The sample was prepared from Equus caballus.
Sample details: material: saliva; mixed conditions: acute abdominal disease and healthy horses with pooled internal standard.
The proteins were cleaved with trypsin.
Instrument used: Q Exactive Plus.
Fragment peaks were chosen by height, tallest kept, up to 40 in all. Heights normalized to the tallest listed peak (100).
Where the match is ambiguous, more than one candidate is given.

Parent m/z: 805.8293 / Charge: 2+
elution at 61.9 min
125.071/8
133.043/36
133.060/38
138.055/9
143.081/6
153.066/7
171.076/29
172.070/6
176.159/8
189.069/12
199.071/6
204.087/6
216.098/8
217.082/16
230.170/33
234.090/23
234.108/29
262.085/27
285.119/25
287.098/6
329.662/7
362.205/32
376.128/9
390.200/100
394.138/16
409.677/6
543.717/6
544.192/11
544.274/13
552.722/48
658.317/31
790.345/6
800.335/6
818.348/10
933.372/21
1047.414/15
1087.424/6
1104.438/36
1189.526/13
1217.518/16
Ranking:
1. [TMT6plex]-C[Carbamidomethyl]PGNC[Carbamidomethyl]DNGLC[Carbamidomethyl]TN - 85%
2. [TMT6plex]-C[Carbamidomethyl]PGNC[Carbamidomethyl]DNGIC[Carbamidomethyl]TN - 10%
Chemical formula: C58[13C]4H100N19[15N]O24S3; Theoretical neutral mass: 1609.6486 Da; Intensity explained: 72%; Bond coverage: 10 of 11; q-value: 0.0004; Neutral mass: 1609.644 Da; Cleavage: one end was not made by the enzyme; Order not fixed by the main ion series: P2-G3
Annotation, taking the likeliest candidate: 133.06 (y1) | 234.11 (y2) | 394.14 (y3) | 390.20 (b1) | 544.27 (b3) | 658.32 (b4) | 818.35 (b5) | 933.37 (b6) | 1047.41 (b7) | 1104.44 (b8) | 1217.52 (b9) | 216.10 (y2-H2O) | 217.08 (y2-NH3) | 376.13 (y3-H2O) | 800.34 (b5-H2O) | 362.21 (a1) | 1189.53 (a9) | 172.07 (int GN) | 234.09 (int C[Carbamidomethyl]T-CO) | 262.09 (int C[Carbamidomethyl]T) | 287.10 (int DNG) | 133.04 (imm. C(cam)) | 230.17 (cleaved tag)